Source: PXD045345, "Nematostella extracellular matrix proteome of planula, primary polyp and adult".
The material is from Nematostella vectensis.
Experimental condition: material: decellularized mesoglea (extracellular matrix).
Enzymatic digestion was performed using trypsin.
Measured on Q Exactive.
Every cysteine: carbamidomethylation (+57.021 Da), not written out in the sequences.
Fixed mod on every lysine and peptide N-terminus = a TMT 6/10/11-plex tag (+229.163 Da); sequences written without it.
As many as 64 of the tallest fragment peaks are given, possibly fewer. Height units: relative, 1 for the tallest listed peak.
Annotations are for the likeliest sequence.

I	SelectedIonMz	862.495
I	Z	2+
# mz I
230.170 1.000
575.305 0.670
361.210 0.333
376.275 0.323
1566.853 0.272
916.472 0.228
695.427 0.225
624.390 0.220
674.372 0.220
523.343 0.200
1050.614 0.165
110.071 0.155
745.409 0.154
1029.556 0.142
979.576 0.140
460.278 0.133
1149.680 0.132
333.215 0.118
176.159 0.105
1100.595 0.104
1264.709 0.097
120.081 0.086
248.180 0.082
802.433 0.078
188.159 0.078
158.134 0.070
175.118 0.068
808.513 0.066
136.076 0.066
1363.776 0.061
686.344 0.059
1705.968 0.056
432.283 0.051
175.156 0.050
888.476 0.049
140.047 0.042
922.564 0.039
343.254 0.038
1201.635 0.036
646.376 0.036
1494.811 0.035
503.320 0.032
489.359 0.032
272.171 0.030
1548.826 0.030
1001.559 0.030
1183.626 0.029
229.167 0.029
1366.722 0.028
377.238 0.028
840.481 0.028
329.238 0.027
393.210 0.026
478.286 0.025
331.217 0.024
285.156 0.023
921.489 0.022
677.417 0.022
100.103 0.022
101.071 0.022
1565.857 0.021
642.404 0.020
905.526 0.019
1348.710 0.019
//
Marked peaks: 376.275 is y1 +K; 523.343 is y2 +F; 624.390 is y3 +T; 695.427 is y4 +A; 808.513 is y5 +I; 979.576 is y7 +GN; 1050.614 is y8 +A; 1149.680 is y9 +V; 1264.709 is y10 +D; 1363.776 is y11 +V; 361.210 is b1 +M; 460.278 is b2 +V; 575.305 is b3 +D; 674.372 is b4 +V; 745.409 is b5 +A; 802.433 is b6 +G; 916.472 is b7 +N; 1029.556 is b8 +I; 1100.595 is b9 +A; 1201.635 is b10 +T; 1348.710 is b11 +F; 677.417 is y4-H2O; 905.526 is y6-NH3; 1183.626 is b10-H2O; 333.215 is a1; 432.283 is a2; 646.376 is a4; 888.476 is a7; 1001.559 is a8; 285.156 is int GNI; 120.081 is Imm-F; 230.170 is tag ion
Plausible peptides:
  MVDVAGNIATFK: 0.99
Mods: only the fixed ones
Theoretical neutral mass: 1722.9744 Da
Intensity explained: 76%
Bond coverage: 11 of 11
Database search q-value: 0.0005
Measured neutral mass: 1722.975 Da
Stretches of unproven order: none